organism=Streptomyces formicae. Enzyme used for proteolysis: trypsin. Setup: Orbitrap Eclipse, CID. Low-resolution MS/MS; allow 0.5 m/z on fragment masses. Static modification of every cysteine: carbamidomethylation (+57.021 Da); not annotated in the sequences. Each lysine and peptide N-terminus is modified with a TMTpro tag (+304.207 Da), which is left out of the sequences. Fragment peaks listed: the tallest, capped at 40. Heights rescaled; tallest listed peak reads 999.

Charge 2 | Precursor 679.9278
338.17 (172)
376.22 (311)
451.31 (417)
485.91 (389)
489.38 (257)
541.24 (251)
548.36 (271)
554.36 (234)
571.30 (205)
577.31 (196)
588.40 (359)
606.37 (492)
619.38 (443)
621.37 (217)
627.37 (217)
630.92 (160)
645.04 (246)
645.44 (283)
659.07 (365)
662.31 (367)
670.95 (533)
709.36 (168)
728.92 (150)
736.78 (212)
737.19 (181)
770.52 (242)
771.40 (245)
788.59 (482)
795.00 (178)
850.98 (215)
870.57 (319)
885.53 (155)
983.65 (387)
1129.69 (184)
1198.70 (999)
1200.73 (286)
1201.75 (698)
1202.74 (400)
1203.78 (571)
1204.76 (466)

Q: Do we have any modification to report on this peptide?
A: No, none.

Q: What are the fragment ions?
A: y(4) at 571.30; y(6) at 771.40; y(7) at 870.57; y(8) at 983.65; b(1) at 376.22; b(2) at 489.38; b(3) at 588.40; b(5) at 788.59; b(6) at 885.53; y(4)-NH3 at 554.36; b(5)-H2O at 770.52; precursor-H2O^2 at 670.95

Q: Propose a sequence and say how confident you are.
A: AIVSLPWLR
Estimated confidence: 0.99

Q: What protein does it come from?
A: Helicase-like (KY5_6034, A0A291QHH6), residues 244 to 252.